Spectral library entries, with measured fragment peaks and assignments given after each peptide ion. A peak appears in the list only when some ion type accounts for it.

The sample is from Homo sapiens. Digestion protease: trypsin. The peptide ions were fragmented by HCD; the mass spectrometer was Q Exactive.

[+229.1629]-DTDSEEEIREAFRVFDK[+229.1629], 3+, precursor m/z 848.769
120.081 (7) = Imm-F,
230.170 (60) = intact tag,
345.197 (17) = b1,
376.276 (100) = y1,
556.327 (9) = y7++,
561.272 (40) = b3,
638.372 (10) = y3,
652.811 (7) = b9++,
662.017 (11) = y14+++,
737.440 (11) = y4,
746.930 (8) = y10-NH3++,
755.441 (15) = y10++,
777.346 (13) = b5,
842.766 (21) = prec-H2O+++,
843.097 (57) = prec-NH3+++,
906.389 (14) = b6,
984.009 (8) = y14-NH3++,
992.520 (14) = y14++,
1035.432 (19) = b7,
1076.510 (12) = b16-NH3++,
1085.019 (28) = b16++,
1100.557 (7) = y16++
Certainty: very strong

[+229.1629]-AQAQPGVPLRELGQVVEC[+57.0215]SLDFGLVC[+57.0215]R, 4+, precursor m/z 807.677
120.081 (9) = Imm-F,
133.043 (9) = Imm-C(cam),
155.081 (11) = int PG,
175.119 (19) = y1,
230.170 (14) = intact tag,
301.207 (15) = b1,
318.123 (18) = y2-NH3,
335.150 (23) = y2,
429.266 (30) = b2,
434.218 (22) = y3,
500.303 (30) = b3,
547.302 (12) = y4,
600.367 (11) = a4,
604.324 (49) = y5,
628.362 (76) = b4,
751.392 (69) = y6,
773.949 (15) = b13++,
782.436 (22) = b6,
837.978 (100) = b14++,
866.420 (46) = y7,
881.504 (21) = b7,
887.513 (47) = b15++,
937.046 (19) = b16++,
979.502 (16) = y8,
1001.569 (15) = b17++,
1066.534 (19) = y9,
1226.566 (16) = y10,
1355.608 (15) = y11
Certainty: very strong

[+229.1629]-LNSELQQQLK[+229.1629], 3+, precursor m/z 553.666
230.170 (47) = intact tag,
242.150 (5) = int LQ,
257.124 (7) = int QQ,
315.259 (8) = a1,
343.254 (14) = b1,
376.275 (78) = y1,
457.297 (23) = b2,
489.360 (49) = y2,
516.335 (9) = a3,
526.318 (6) = b3-H2O,
544.329 (24) = b3,
617.418 (17) = y3,
645.377 (27) = a4,
655.361 (4) = b4-H2O,
673.372 (100) = b4,
728.449 (12) = y4-NH3,
745.475 (8) = y4,
758.462 (5) = a5,
786.456 (29) = b5,
914.515 (11) = b6
Certainty: very strong

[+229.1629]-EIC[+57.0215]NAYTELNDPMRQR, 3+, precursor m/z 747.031
133.043 (4) = Imm-C(cam),
136.076 (15) = Imm-Y,
175.119 (14) = y1,
230.170 (27) = intact tag,
275.080 (2) = int C[+57.0215]N,
303.178 (3) = y2,
331.218 (3) = a1,
335.675 (11) = y5-NH3++,
344.189 (100) = y5++,
359.213 (14) = b1,
472.296 (11) = b2,
515.267 (3) = y8++,
573.294 (5) = y4-NH3,
632.327 (4) = b3,
670.346 (23) = y5-NH3,
687.371 (18) = y5,
817.407 (16) = b5,
980.472 (11) = b6,
1552.718 (4) = b11
Certainty: very strong

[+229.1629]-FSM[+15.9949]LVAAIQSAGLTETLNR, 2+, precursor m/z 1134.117
175.119 (19) = y1,
230.170 (73) = intact tag,
272.135 (9) = y2-NH3,
349.244 (41) = a1,
377.239 (37) = b1,
436.278 (13) = a2,
464.272 (38) = b2,
503.294 (27) = y4,
547.309 (42) = b3-CH4SO,
611.305 (16) = b3,
660.393 (52) = b4-CH4SO,
724.391 (12) = b4,
759.461 (50) = b5-CH4SO,
823.461 (14) = b5,
830.498 (32) = b6-CH4SO,
894.497 (12) = b6,
901.533 (34) = b7-CH4SO,
903.489 (10) = y8,
965.532 (11) = b7,
974.531 (10) = y9,
1014.616 (16) = b8-CH4SO,
1061.561 (14) = y10,
1102.118 (52) = prec-CH4SO++,
1102.619 (100) = prec-CH4SO++ iso1,
1189.619 (19) = y11,
1302.700 (20) = y12,
1373.738 (32) = y13,
1444.778 (45) = y14,
1543.843 (20) = y15,
1656.928 (12) = y16,
1739.959 (10) = y17-CH4SO,
1827.003 (14) = y18-CH4SO,
1828.008 (17) = y18-CH4SO iso1
Certainty: very strong

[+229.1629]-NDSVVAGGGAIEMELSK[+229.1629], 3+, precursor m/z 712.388
172.071 (7) = int GGG,
215.139 (6) = int IE-CO,
230.170 (49) = intact tag,
233.095 (10) = int EM-CO,
243.080 (7) = int EM-H2O,
243.109 (16) = int AGGG,
243.134 (16) = int IE,
261.090 (12) = int EM,
376.276 (65) = y1,
459.240 (20) = b2,
463.308 (100) = y2,
546.272 (23) = b3,
576.392 (54) = y3,
617.346 (16) = a4,
627.331 (9) = b4-H2O,
645.341 (73) = b4,
705.435 (33) = y4,
744.409 (72) = b5,
815.446 (32) = b6,
836.476 (24) = y5,
872.469 (9) = b7,
929.488 (12) = b8,
947.508 (7) = y6-H2O,
965.518 (19) = y6,
986.511 (32) = b9,
1029.553 (11) = a10,
1057.548 (56) = b10,
1170.631 (7) = b11
Certainty: very strong